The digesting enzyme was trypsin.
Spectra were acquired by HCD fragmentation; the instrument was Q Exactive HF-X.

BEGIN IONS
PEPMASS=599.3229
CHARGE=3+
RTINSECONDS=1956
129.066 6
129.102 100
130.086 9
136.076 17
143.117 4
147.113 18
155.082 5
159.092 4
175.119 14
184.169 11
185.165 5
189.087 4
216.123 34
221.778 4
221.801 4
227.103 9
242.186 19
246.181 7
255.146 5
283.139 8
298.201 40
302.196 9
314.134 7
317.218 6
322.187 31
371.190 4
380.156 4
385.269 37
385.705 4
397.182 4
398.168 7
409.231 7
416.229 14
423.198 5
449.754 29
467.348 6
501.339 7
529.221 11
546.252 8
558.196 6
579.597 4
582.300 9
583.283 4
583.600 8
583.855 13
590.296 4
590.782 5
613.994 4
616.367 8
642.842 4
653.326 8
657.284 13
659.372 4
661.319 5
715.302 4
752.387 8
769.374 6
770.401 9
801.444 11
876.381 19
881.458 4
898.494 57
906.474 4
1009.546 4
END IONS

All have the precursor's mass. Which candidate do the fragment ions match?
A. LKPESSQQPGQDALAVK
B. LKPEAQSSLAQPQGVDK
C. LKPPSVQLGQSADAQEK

LKPESSQQPGQDALAVK, labeled A. Match counts for b and y ions: 11 for A, 2 for B and 3 for C.

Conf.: confident, 99%
Annotated peaks:
129.10 → y1-H2O
898.49 → y9
449.75 → y9(2+)
242.19 → b2
147.11 → y1
657.28 → int. PESSQQ
529.22 → int. PESSQ
801.44 → y8
770.40 → b7
130.09 → y1-NH3
752.39 → b7-H2O
616.37 → y6
283.14 → int. QPG
398.17 → int. PGQD
314.13 → int. PES
246.18 → y2
501.34 → y5
769.37 → y15-NH3(2+)
317.22 → y3
385.71 → b7(2+)
371.19 → int. DALA